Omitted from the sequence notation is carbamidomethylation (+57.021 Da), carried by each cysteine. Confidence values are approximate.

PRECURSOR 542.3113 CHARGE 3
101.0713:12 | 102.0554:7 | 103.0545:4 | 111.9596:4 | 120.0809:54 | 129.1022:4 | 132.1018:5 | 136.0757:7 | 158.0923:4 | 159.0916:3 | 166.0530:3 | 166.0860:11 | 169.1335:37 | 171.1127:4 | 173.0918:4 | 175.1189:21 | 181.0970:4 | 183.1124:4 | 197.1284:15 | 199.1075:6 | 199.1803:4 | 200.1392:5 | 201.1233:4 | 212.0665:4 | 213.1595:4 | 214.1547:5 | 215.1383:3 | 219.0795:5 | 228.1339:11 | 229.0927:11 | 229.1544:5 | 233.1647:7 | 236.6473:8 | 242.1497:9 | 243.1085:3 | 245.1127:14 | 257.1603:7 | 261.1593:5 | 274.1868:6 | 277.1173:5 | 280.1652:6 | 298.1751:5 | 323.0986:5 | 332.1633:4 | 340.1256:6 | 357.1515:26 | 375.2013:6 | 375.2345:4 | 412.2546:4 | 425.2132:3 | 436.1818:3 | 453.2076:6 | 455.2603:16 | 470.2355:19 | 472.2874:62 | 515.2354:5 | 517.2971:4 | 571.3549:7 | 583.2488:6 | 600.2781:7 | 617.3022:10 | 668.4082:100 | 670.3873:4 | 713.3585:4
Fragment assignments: 175.1189 y1 +R, 274.1868 y2 +V, 375.2345 y3 +T, 472.2874 y4 +P, 236.6473 y4^2+, 571.3549 y5 +V, 668.4082 y6 +P, 229.0927 b2 +NN, 357.1515 b3 +Q, 470.2355 b4 +L, 617.3022 b5 +F, 158.0923 y1-NH3, 257.1603 y2-NH3, 455.2603 y4-NH3, 228.1339 y4-NH3^2+, 212.0665 b2-NH3, 340.1256 b3-NH3, 453.2076 b4-NH3, 600.2781 b5-NH3, 713.3585 b6-NH3, 169.1335 internal PV-CO, 171.1127 internal PT-CO, 181.0970 internal PT-H2O, 183.1124 internal TV-H2O, 197.1284 internal PV, 199.1075 internal PT, 201.1233 internal TV, 214.1547 internal QL-CO, 233.1647 internal LF-CO, 242.1497 internal QL, 243.1085 internal NQ, 261.1593 internal LF, 280.1652 internal VPT-H2O, 298.1751 internal VPT, 375.2013 internal FIN, 101.0713 immonium Q, 120.0809 immonium F
Rank 1: NNQLFINIPVPTVR - very strong, 99%
Modified residues: none | Molecular formula: C74H121N21O20 | Monoisotopic mass: 1623.9097 Da | Precursor mass error: +1.5 ppm | Cleavages seen: 10 of 13 | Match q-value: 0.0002 | Measured neutral mass: 1623.912 Da | Stretches of unproven order: I6-I8

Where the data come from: Sample species: Synechococcus elongatus PCC 7942 = FACHB-805. Sample conditions: strain: PCC 7942; material: isolated thylakoid membranes; genotype: wild type; medium: BG11; treatment: growth light (40 µmol photons m-2 s-1); time: 14 days. The digestion used trypsin. The measurements were made on Q Exactive.